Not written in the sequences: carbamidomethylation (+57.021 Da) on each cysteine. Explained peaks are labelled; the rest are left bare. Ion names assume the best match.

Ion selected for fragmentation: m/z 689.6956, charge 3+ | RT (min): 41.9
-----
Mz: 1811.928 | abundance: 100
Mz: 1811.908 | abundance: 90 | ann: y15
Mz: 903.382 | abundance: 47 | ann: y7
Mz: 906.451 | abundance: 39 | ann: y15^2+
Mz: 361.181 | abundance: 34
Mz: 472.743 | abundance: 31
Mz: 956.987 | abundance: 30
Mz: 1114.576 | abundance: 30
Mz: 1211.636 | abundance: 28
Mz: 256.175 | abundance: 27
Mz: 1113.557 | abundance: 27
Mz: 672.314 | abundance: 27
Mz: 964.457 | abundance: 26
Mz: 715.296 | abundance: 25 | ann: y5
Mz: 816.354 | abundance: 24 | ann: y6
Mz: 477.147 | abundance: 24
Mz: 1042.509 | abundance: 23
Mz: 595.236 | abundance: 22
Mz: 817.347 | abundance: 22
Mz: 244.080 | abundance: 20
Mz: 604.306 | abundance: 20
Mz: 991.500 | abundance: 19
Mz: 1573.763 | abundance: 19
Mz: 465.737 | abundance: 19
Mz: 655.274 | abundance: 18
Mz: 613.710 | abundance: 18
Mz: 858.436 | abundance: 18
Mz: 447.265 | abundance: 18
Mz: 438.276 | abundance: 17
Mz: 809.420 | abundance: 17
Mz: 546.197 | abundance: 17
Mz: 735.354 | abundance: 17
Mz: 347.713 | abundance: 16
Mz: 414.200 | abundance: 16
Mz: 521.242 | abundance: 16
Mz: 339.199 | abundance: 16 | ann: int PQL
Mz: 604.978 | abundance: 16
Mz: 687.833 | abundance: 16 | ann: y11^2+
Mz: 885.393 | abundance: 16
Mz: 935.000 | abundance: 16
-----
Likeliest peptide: GVVPQLVKEITSTDDFYR [0.90]
Chemical formula: C93H147N23O30
Precursor mass error: -1.7 ppm
Backbone bonds with an ion: 5 of 17
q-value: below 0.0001
Neutral mass: 2066.065 Da

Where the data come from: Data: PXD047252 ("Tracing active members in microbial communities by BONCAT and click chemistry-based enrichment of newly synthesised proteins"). Organisms in this study: Saccharomyces cerevisiae and Escherichia coli str. K-12 substr. W3110. Conditions of this sample: extract: newly synthesised protein eluate (amino acid-blocked streptavidin beads). Proteins were subjected to digestion with trypsin. Instrument of acquisition: Bruker Daltonics timsTOF series.